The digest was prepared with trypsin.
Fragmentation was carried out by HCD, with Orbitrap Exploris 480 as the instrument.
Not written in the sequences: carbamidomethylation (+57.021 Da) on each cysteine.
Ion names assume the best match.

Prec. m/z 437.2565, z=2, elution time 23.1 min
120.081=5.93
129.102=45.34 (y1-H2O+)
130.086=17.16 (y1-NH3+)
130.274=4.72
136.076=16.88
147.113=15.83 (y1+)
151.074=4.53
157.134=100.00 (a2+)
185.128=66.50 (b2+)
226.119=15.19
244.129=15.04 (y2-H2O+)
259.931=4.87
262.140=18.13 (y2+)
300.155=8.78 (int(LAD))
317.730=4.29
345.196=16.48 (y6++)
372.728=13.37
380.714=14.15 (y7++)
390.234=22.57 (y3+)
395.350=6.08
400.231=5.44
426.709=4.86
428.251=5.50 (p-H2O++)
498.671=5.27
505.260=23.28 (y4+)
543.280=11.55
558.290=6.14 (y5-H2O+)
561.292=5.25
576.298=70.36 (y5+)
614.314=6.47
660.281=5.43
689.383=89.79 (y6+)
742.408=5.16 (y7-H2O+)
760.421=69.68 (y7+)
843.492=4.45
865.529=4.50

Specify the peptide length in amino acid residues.
Number of residues: 8.

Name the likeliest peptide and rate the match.
LALADKDK
Match probability: 0.99
Could also be: none

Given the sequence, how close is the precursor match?
Referenced to the computed m/z of 437.2556, the error is +2.0 ppm.

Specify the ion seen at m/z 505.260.
The peak at m/z 505.260 is assigned to y4+, which represents the last 4 residues (DKDK), charge 1+.

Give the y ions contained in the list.
y1, y2, y3, y4, y5, y6 and y7.